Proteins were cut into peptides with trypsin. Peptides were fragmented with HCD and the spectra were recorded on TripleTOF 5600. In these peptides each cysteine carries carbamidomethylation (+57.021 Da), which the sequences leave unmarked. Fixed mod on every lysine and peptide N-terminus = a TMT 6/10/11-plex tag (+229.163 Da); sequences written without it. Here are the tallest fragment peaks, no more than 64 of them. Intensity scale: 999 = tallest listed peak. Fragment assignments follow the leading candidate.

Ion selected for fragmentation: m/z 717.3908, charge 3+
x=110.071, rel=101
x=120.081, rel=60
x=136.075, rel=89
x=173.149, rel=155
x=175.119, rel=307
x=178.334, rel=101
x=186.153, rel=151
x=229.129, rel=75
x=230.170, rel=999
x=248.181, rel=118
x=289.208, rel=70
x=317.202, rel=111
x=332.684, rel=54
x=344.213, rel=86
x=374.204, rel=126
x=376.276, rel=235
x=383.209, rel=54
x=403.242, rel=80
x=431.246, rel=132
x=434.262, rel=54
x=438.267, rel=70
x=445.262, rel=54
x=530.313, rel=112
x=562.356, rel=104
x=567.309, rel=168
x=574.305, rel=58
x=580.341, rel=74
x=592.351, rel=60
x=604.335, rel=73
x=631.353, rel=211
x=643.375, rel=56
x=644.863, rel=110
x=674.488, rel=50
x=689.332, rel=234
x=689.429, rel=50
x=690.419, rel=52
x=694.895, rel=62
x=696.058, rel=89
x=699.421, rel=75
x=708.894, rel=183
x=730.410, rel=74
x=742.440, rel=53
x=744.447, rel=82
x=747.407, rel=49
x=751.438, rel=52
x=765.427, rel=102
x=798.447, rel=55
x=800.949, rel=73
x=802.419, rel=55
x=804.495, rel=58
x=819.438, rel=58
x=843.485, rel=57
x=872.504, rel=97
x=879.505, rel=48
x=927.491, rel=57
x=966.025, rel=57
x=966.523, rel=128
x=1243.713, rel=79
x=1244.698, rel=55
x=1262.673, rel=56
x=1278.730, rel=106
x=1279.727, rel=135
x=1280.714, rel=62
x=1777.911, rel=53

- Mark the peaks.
  175.119 (y1 +R) | 317.202 (b1 +S) | 445.262 (b2 +Q) | 574.305 (b3 +E) | 689.332 (b4 +D) | 802.419 (b5 +L) | 580.341 (b6 2+ +K) | 644.863 (b7 2+ +E) | 708.894 (b8 2+ +Q) | 765.427 (b9 2+ +L) | 800.949 (b10 2+ +A) | 798.447 (y7-CH4SO) | 927.491 (y8-CH4SO) | 289.208 (a1) | 696.058 (precursor-CH4SO 3+) | 230.170 (tag ion)

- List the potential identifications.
  SQEDLKEQLAM(+15.99)VER 99%

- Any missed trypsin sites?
  Number missed: 1, directly after K6.

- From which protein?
  Myosin-2 (MYH2, Q9UKX2), residues 1669 to 1682; it is shared, with other genes numbering 1.

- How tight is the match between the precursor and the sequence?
  Theoretical m/z 717.3891; mass error +2.4 ppm.